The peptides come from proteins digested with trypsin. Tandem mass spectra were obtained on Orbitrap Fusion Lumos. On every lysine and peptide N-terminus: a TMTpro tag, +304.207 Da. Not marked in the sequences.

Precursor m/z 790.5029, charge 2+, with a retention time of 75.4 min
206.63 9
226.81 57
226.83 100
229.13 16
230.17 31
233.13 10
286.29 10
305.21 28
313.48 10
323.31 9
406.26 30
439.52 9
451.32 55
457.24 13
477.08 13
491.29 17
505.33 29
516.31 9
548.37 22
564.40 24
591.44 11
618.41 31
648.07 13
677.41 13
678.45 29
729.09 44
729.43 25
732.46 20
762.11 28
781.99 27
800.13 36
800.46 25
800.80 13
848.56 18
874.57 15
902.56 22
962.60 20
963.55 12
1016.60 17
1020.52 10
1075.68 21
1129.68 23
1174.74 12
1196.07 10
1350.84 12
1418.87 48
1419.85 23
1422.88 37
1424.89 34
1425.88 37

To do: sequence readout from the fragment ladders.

The uncharged mass of the precursor at m/z 790.5029 (2+) is 1578.991 Da.

y-ion series, C-terminus onward, starting at 19.018 (water plus a proton):
y1 451.32: +432.30 = K(+304.21)
y2 564.40: +113.08 = L/I
y3 678.45: +114.05 = N
y5 848.56: +170.11 = a gap that could be A + V, or G + L/I
y6 962.60: +114.04 = N
y7 1075.68: +113.08 = L/I
y8 1174.74: +99.06 = V
End of the y ladder to MH+: 405.26 = T with the terminal +304.21

b-ion ladder, read starting at the N-terminus, from a single proton (1.007):
b1 406.26: +405.25 = T with the terminal +304.21
b2 505.33: +99.07 = V
b3 618.41: +113.08 = L/I
b4 732.46: +114.05 = N
b6 902.56: +170.10 = a gap that could be A + V, or G + L/I
b7 1016.60: +114.04 = N
b8 1129.68: +113.08 = L/I
Last b ion to MH+ minus water: 432.31 = K(+304.21)

Sequence with mass gaps: TVLN[170.10 Da]NLK. Read L as L or I.

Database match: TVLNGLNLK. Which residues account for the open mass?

GL accounts for the 170.10 gap (calc. 170.106).
Whole peptide: calculated 1578.995 Da, measured 1578.991.

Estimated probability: 99%
Peak assignments: y1+ at 451.32; y2+ at 564.40; y3+ at 678.45; y5+ at 848.56; y6+ at 962.60; y7+ at 1075.68; y8+ at 1174.74; b1+ at 406.26; b2+ at 505.33; b3+ at 618.41; b4+ at 732.46; b6+ at 902.56; b7+ at 1016.60; b8+ at 1129.68; a6+ at 874.57; precursor-NH3++ at 781.99; tag ion at 305.21